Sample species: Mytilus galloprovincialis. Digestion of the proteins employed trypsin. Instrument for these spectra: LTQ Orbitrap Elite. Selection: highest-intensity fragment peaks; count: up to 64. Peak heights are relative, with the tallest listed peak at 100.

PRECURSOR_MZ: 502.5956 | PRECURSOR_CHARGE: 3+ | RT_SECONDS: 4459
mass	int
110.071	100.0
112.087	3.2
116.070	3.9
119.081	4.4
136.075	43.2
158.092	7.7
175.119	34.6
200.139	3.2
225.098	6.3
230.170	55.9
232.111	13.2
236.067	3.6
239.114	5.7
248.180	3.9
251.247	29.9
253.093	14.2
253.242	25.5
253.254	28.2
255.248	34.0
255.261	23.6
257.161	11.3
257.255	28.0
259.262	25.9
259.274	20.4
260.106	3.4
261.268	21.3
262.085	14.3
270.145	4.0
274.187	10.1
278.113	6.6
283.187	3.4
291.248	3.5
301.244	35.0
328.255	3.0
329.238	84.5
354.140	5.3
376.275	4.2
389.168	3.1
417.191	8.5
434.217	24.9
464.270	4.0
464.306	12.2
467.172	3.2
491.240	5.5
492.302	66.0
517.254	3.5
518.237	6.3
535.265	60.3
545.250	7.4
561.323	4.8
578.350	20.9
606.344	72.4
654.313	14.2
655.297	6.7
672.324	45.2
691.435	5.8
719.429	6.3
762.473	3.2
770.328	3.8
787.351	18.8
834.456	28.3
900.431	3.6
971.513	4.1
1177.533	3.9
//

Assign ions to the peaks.
- 175.119: y1 +R
- 274.187: y2 +V
- 434.217: y3 +C(+57.02)
- 535.265: y4 +T
- 672.324: y5 +H
- 787.351: y6 +D
- 900.431: y7 +L
- 1177.533: y9 +YN
- 329.238: b1 +(+229.16)-V
- 492.302: b2 +Y
- 606.344: b3 +N
- 719.429: b4 +L
- 834.456: b5 +D
- 971.513: b6 +H
- 158.092: y1-NH3
- 257.161: y2-NH3
- 417.191: y3-NH3
- 517.254: y4-H2O
- 518.237: y4-NH3
- 654.313: y5-H2O
- 655.297: y5-NH3
- 770.328: y6-NH3
- 301.244: a1
- 464.306: a2
- 578.350: a3
- 691.435: a4
- 225.098: internal DH-CO
- 232.111: internal C(+57.02)V-CO
- 239.114: internal HT
- 253.093: internal DH
- 260.106: internal C(+57.02)V
- 262.085: internal TC(+57.02)
- 278.113: internal YN
- 354.140: internal DHT
- 110.071: imm. H
- 112.087: imm. R-NH3
- 136.075: imm. Y
- 230.170: cleaved tag

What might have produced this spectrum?
(+229.16)-VYNLDHTC(+57.02)VR (prob. 99%)

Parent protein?
CSMD (MGAL_10B076815, A0A8B6GEX6), residues 864 to 873.

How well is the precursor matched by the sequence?
The calculated m/z equals 502.5959; accordingly, the error equals -0.6 ppm.